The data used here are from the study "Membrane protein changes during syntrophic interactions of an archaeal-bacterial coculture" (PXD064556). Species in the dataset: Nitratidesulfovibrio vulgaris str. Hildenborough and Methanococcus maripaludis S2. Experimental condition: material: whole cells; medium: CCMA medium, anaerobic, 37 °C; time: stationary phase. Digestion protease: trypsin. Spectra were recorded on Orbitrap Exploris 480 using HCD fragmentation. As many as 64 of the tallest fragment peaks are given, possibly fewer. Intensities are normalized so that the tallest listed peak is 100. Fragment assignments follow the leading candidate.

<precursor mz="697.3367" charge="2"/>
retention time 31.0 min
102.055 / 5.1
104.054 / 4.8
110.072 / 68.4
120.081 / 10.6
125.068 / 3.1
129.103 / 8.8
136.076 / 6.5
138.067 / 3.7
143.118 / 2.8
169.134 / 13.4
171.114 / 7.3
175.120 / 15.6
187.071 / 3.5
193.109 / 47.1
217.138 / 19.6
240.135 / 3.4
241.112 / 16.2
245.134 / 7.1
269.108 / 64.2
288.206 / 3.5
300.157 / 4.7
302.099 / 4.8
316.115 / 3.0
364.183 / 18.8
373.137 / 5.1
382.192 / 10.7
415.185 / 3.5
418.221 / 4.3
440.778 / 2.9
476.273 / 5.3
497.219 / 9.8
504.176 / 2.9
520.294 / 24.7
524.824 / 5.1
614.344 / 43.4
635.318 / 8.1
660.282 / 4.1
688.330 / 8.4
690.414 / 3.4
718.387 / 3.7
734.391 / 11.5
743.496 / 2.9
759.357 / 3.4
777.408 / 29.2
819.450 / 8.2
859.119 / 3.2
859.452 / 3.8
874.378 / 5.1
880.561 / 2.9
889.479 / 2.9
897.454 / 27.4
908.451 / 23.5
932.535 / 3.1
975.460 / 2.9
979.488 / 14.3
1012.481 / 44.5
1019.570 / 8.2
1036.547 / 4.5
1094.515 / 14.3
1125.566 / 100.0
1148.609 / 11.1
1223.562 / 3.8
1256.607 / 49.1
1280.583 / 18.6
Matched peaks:
175.12  y1 +R
288.21  y2 +L
520.29  y4 +TM
635.32  y5 +D
734.39  y6 +V
897.45  y7 +Y
1012.48  y8 +D
1125.57  y9 +I
1256.61  y10 +M
269.11  b2 +HM
382.19  b3 +I
497.22  b4 +D
660.28  b5 +Y
759.36  b6 +V
874.38  b7 +D
364.18  b3-H2O
241.11  a2
688.33  prec-H2O 2+
104.05  M immonium
110.07  H immonium
136.08  Y immonium
Proposed sequence: HMIDYVDTMLR [confident]
Mods: none
Formula: C60H96N16O18S2
Monoisotopic mass: 1392.6530 Da
Intensity explained: 57%
Residues the ladder does not order: T8-M9
Probable co-eluting peptide: LMESIETLSLEK [z=2] - b2 245.13, y4 476.27, y7 819.45, y8 932.54, y9 1019.57, y10 1148.61